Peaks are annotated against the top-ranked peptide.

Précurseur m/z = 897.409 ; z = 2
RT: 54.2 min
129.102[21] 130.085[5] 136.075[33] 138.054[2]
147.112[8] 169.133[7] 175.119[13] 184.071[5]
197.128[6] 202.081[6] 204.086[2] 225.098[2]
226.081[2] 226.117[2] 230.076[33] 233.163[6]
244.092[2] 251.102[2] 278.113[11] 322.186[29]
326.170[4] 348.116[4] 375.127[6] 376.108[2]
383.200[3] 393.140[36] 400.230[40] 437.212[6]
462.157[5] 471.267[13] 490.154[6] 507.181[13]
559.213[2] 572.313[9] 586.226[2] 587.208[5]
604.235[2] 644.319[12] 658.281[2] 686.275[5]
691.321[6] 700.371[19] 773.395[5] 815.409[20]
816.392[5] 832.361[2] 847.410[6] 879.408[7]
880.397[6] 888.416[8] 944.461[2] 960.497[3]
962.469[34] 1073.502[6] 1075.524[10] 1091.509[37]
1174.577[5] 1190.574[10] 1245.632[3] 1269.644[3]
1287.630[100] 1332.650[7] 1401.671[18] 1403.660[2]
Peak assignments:
y1 +R	175.119
y4 +PGA	400.230
y5 +A	471.267
y6 +T	572.313
y7 +Q	700.371
y9 +FD	962.469
y10 +E	1091.509
y11 +V	1190.574
y12 +P	1287.630
y12++	644.319
y13 +N	1401.671
b2 +ND	230.076
b3 +Y	393.140
b4 +N	507.181
b5 +P	604.235
y4-NH3	383.200
y9-H2O	944.461
y10-H2O	1073.502
b3-H2O	375.127
b4-NH3	490.154
b5-H2O	586.226
b5-NH3	587.208
b6-NH3	686.275
a2	202.081
int(PV-CO)	169.133
int(PV)	197.128
int(APG)	226.117
int(DQ)	244.092
int(YN)	278.113
int(PVE)	326.170
imm Y	136.075
Possible sequences:
* NDYNPVEFDQTAPGAR (99%)
Chemical formula: C77H112N22O28 | Explained intensity: 71% | Cleavages seen: 11 of 15 | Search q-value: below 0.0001 | Precursor neutral mass: 1792.803 Da

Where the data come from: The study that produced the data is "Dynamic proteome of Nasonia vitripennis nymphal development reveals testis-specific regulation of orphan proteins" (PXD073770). Biological source: Nasonia vitripennis. Enzyme: trypsin. The instrument used was Q Exactive HF.